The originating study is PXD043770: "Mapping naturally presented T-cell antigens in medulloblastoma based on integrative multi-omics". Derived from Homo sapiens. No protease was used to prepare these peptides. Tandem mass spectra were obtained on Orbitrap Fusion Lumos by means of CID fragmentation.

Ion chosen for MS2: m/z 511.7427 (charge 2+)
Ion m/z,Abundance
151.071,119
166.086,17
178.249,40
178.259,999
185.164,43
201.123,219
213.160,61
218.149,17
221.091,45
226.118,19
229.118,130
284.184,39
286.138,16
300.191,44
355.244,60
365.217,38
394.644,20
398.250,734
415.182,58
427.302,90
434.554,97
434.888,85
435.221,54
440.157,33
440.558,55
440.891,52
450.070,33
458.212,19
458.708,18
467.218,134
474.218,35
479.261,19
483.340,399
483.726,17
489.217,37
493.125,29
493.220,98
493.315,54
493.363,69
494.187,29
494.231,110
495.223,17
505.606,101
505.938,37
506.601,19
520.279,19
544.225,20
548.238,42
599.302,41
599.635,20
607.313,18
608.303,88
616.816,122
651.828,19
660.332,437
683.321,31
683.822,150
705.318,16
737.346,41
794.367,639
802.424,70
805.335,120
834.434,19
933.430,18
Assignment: DLGEENFKA (confidence 0.99)
Modified residues: none; Monoisotopic mass: 1021.4716 Da; Share of listed intensity explained: 25%; Bonds covered: 7 of 8; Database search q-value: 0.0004; Species: Homo sapiens; Neutral mass: 1021.471 Da; Order not fixed by the main ion series: D1-L2
Fragment annotation: 201.123 a2 | 218.149 y2 | 229.118 b2 | 286.138 b3 | 365.217 y3 | 415.182 b4 | 458.212 b8-H2O²⁺ | 458.708 b8-NH3²⁺ | 467.218 b8²⁺ | 479.261 y4 | 544.225 b5 | 608.303 y5 | 737.346 y6 | 794.367 y7 | 805.335 b7 | 933.430 b8